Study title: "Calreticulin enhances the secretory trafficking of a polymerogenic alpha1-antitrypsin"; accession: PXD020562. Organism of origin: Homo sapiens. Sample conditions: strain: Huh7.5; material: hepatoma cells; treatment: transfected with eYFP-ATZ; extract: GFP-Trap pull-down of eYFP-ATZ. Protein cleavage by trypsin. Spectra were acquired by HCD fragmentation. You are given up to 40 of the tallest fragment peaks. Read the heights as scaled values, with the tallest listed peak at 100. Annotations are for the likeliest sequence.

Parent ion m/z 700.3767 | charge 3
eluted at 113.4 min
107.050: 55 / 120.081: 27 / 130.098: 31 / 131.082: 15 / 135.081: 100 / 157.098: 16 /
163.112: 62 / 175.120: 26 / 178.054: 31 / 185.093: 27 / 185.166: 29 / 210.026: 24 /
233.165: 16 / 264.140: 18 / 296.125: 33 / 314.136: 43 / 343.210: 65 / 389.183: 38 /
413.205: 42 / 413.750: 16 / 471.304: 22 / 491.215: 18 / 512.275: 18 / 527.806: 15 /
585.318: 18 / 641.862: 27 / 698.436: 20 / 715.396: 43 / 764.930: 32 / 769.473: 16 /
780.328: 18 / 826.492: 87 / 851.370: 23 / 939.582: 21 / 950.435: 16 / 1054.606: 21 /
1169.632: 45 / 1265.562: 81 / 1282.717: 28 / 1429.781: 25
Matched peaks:
175.120	y1 +R
343.210	y3 +PA
471.304	y4 +K
698.436	y6 +NL
769.473	y7 +A
826.492	y8 +G
413.750	y8^2
939.582	y9 +I
1054.606	y10 +D
527.806	y10^2
1169.632	y11 +D
585.318	y11^2
1282.717	y12 +L
641.862	y12^2
1429.781	y13 +F
715.396	y13^2
764.930	y14^2 +V
131.082	a2
157.098	internal-SP-CO
185.093	internal-SP
296.125	internal-PSE-H2O
314.136	internal-PSE
413.205	internal-PSEV
491.215	internal-FLDD
512.275	internal-PSEVV
120.081	Imm-F
Proposed peptides:
1. ASPSEVVFLDDIGANLKPAR (99%)
Calculated monoisotopic mass: 2098.1059 Da | Precursor mass error: +1.1 ppm | Share of listed intensity explained: 58% | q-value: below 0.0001 | Protein's organism: Homo sapiens | Observed mass: 2098.108 Da | Order taken from the database: A1-V6, N15-L16, P18-A19